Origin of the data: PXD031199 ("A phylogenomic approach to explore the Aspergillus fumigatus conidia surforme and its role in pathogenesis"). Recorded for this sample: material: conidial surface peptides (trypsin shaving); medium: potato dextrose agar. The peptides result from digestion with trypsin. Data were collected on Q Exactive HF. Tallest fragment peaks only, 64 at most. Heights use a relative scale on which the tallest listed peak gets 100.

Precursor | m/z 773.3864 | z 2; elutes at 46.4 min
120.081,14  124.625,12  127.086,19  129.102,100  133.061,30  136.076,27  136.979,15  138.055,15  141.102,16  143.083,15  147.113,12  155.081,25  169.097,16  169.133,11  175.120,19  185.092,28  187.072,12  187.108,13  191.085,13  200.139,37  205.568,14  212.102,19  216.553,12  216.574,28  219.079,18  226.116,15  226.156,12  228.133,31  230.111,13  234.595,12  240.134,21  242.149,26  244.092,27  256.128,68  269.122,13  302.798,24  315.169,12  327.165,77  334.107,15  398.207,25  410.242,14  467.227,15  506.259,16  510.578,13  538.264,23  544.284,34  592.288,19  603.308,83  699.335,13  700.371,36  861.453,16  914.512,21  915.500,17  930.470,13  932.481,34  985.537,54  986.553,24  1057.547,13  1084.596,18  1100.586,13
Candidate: SMDQVATLGVGPAGSR (near certain, 99%)
Monoisotopic mass: 1544.7617 Da
Mass error: -2.2 ppm
Share of listed intensity explained: 16%
Cleavages seen: 8 of 15
Residues the ladder does not order: S1-M2, T7-L8, G9-V10, G11-S15
Assigned peaks: y(11)+ = 985.537; y(8)+ = 700.371; y(6)+ = 544.284; y(10)+ = 914.512; y(1)+ = 175.120; b(2)+ = 219.079; y(12)+ = 1084.596; b(3)+ = 334.107; a(2)+ = 191.085